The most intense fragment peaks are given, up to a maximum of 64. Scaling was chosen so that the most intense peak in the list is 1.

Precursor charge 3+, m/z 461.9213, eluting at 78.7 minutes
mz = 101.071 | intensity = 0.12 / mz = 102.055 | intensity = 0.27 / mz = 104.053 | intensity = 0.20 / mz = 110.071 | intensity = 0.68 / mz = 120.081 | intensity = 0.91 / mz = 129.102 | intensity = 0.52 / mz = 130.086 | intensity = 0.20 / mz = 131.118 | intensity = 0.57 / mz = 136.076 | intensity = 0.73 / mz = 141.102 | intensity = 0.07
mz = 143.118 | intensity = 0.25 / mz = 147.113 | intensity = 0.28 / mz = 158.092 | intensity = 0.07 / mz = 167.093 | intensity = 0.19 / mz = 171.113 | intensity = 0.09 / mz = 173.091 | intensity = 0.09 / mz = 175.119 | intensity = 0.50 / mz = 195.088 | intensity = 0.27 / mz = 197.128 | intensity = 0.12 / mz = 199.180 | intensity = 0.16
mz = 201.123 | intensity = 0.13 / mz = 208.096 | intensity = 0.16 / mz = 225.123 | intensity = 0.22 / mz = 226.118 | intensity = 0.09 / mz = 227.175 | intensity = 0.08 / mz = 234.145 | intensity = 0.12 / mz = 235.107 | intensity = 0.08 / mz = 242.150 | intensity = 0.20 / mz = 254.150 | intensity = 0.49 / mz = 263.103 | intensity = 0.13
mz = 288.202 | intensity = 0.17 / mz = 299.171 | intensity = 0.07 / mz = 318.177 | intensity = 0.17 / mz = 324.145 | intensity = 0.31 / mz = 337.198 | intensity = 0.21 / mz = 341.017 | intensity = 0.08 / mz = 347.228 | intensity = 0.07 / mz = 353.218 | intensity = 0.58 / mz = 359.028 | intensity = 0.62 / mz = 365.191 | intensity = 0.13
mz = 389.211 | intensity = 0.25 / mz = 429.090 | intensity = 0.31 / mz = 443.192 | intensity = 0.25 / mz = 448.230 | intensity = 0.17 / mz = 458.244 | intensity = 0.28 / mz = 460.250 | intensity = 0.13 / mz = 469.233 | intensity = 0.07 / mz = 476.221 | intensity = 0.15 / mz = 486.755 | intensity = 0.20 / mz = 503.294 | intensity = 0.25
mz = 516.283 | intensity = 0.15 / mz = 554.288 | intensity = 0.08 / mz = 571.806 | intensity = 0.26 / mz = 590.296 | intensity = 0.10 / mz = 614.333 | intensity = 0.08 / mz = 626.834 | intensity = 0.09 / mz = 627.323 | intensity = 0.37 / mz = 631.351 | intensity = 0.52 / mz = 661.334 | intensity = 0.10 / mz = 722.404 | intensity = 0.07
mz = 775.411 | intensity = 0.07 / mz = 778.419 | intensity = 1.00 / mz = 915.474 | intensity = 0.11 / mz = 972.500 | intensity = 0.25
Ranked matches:
- LQGLGHFQNTIR, 99%
Elemental formula: C61H98N20O17
Theoretical neutral mass: 1382.7419 Da
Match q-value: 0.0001
Taxon: Mus musculus
Residues the ladder does not order: L1-Q2, N9-T10
Labelled peaks:
101.071: imm(Q)
110.071: imm(H)
120.081: imm(F)
158.092: y1-NH3
175.119: y1
225.123: b2-NH3
242.150: b2
288.202: y2
299.171: b3
365.191: GLGH internal
458.244: y7^2+
486.755: y8^2+
503.294: y4
571.806: y10^2+
626.834: y11-H2O^2+
627.323: y11-NH3^2+
631.351: y5
778.419: y6
915.474: y7
972.500: y8

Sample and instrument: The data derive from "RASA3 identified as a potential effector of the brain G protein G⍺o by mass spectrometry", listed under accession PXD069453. The sample material stems from Mus musculus. Sample conditions: material: whole brain lysate immunoprecipitate; treatment: control IgG IP; extract: gel plug in-gel tryptic digest. Proteins were subjected to digestion with trypsin. Setup: Q Exactive Plus, HCD.